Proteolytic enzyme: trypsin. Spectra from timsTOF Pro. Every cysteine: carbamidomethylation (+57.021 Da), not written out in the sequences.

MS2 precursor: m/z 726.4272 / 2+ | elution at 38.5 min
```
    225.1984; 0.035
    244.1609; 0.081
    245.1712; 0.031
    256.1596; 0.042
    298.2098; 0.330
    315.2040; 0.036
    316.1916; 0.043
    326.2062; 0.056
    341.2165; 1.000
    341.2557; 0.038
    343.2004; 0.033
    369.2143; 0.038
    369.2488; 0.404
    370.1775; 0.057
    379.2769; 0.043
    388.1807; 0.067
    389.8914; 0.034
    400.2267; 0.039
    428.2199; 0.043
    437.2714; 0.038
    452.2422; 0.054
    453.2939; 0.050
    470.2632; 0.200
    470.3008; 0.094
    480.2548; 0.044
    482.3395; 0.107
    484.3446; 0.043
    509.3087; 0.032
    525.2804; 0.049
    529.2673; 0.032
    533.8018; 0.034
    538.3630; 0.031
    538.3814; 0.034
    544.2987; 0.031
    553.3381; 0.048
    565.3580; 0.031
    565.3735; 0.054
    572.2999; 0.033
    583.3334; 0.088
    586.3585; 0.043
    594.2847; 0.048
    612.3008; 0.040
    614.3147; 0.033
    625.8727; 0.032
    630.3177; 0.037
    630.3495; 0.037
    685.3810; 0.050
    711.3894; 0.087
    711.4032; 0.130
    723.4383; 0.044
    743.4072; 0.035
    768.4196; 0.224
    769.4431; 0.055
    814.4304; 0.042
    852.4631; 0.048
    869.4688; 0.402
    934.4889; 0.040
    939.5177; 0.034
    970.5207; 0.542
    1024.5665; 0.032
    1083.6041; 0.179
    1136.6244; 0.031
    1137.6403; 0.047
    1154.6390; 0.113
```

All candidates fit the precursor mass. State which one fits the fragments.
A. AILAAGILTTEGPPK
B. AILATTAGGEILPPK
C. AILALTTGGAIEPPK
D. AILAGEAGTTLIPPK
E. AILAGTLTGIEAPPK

C: AILALTTGGAIEPPK.

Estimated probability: 0.99
Fragment ions:
244.1609,y2
298.2098,b3
341.2165,y3
341.2557,a4
369.2488,b4
452.2422,y4-H2O
470.2632,y4
482.3395,b5
533.8018,y11-NH3 2+
565.3735,b6-H2O
583.3334,y5
711.4032,y7
723.4383,b8-H2O
768.4196,y8
869.4688,y9
970.5207,y10
1083.6041,y11
1136.6244,y12-H2O
1154.6390,y12